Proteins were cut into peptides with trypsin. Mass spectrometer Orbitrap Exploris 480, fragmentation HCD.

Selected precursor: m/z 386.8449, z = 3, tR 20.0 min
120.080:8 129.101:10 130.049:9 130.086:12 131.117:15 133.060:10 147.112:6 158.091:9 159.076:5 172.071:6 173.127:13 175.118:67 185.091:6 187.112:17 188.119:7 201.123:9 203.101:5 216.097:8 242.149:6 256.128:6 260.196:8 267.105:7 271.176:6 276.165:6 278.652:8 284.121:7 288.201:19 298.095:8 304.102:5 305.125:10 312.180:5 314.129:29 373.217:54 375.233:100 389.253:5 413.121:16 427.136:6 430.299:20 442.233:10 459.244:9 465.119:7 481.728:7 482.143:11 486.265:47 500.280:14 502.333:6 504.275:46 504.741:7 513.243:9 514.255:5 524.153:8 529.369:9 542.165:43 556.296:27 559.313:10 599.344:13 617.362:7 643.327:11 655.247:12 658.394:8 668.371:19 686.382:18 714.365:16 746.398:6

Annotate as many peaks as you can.
158.091 (y1-NH3), 173.127 (int(SI-CO)), 175.118 (y1), 188.119 (y3 2+), 201.123 (int(SI)), 267.105 (int(HE)), 271.176 (y2-NH3), 288.201 (y2), 298.095 (int(C(+57.02)H)), 375.233 (y3), 413.121 (b3), 427.136 (int(C(+57.02)HE)), 442.233 (y7 2+), 486.265 (y4-H2O), 504.275 (y4), 513.243 (y8-H2O 2+), 524.153 (b4-H2O), 542.165 (b4), 599.344 (y5-H2O), 617.362 (y5), 655.247 (b5), 746.398 (y6)

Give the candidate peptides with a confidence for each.
DC(+57.02)HELESIR
Reliability: firm

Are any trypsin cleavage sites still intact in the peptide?
No missed sites.